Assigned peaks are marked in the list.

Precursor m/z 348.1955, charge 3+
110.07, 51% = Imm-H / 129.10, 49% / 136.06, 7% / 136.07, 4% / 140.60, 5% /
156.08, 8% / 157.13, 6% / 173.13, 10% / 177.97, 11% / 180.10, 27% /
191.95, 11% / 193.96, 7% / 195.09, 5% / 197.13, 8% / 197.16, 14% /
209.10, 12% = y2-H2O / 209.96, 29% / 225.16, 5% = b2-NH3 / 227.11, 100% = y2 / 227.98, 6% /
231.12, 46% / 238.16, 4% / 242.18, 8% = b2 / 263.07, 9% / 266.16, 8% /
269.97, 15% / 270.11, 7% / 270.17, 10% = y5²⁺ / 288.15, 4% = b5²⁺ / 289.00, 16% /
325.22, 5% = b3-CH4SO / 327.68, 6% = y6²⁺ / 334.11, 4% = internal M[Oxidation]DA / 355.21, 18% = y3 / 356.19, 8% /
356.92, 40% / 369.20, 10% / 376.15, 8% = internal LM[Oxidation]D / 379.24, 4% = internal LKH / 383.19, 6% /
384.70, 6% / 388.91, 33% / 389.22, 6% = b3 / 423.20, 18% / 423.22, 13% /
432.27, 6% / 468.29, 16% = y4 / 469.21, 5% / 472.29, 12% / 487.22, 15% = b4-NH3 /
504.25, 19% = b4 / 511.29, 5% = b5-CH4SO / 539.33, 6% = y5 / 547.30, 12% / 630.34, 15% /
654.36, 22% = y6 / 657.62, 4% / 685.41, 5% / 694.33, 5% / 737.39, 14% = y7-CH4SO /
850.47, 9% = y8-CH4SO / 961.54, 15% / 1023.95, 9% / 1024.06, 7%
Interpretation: KLM[Oxidation]DALKHA 99%
Modified residues: oxidation on M3 | Theoretical neutral mass: 1041.5641 Da | Mass error: +0.5 ppm | Matched intensity: 39% | Backbone bonds with an ion: 6 of 8 | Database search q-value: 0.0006 | Protein: Vacuolar protein sorting-associated protein 35 (VPS35, Q96QK1)

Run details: Recorded for this sample: organism: Homo sapiens infected with Mycobacterium bovis BCG; strain: THP-1; material: macrophage-like cells (PMA-differentiated); treatment: infection with BCG-GFP; extract: HLA class I-bound peptides (W6/32 immunoprecipitation); fraction: pooled even HPLC fractions. Keep in mind that nobody digested this sample with a protease before measuring it. The mass spectrometer used for acquisition was Orbitrap Fusion Lumos.